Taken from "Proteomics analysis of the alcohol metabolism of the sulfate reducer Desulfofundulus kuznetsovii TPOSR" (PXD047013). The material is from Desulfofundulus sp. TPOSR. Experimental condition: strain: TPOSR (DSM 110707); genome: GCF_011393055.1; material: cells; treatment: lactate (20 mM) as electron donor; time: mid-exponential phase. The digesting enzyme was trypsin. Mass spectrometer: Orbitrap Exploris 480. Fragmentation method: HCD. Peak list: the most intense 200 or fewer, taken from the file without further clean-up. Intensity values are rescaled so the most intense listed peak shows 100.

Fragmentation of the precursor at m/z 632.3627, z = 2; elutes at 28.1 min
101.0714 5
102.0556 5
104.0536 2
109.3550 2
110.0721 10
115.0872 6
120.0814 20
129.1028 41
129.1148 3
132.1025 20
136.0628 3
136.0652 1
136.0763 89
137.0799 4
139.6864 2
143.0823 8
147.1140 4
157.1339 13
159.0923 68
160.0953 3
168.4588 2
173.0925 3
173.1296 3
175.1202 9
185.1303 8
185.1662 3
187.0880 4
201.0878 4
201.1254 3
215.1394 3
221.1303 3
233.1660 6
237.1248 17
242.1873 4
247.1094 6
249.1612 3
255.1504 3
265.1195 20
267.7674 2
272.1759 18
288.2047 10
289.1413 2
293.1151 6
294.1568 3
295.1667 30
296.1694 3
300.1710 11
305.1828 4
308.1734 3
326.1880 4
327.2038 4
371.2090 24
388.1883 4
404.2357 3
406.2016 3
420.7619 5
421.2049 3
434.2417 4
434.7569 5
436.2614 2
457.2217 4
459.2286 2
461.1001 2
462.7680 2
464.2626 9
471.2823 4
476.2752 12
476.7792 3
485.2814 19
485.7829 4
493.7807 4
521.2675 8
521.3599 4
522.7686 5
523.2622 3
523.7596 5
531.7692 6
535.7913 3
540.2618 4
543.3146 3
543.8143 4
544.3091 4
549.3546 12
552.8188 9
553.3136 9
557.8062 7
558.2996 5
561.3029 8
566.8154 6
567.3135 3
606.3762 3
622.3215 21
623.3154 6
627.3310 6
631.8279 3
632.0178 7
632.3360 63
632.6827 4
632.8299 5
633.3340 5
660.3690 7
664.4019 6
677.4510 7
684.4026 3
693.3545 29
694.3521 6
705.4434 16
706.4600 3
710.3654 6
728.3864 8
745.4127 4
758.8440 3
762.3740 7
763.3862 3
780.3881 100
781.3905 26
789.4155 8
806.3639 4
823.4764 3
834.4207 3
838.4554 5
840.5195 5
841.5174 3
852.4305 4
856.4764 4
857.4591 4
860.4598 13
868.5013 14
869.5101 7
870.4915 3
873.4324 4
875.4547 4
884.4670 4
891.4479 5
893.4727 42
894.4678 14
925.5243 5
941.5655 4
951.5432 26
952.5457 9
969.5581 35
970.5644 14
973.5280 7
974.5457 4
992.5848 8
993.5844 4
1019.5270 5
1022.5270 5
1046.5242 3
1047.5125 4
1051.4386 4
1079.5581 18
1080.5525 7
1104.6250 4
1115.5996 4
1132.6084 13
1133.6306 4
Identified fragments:
immonium H: 110.0721
y1: 132.1025
immonium Y: 136.0763
immonium Y iso1: 137.0799
b2: 242.1873
internal HGV: 294.1568
y2: 295.1667
y2 iso1: 296.1694
internal GLH: 308.1734
b8^2: 434.7569
internal HGVY: 457.2217
b9-H2O^2: 476.2752
b9-H2O^2 iso1: 476.7792
b9^2: 485.2814
b9^2 iso1: 485.7829
a5: 521.3599
b5: 549.3546
b10-H2O^2: 557.8062
b10-NH3^2: 558.2996
b10^2: 566.8154
b10^2 iso1: 567.3135
b6: 606.3762
a7: 677.4510
b7: 705.4434
y7-H2O: 834.4207
y7: 852.4305
b8: 868.5013
b8 iso1: 869.5101
a9: 941.5655
b9-H2O: 951.5432
b9-H2O iso1: 952.5457
b9: 969.5581
b9 iso1: 970.5644
y9: 1022.5270
a10: 1104.6250
b10-NH3: 1115.5996
b10: 1132.6084
Candidate: IKGLHGVYTYL
Estimated confidence: 0.98
Modified residues: none | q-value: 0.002 | Residues the ladder does not order: I1-K2, G3-L4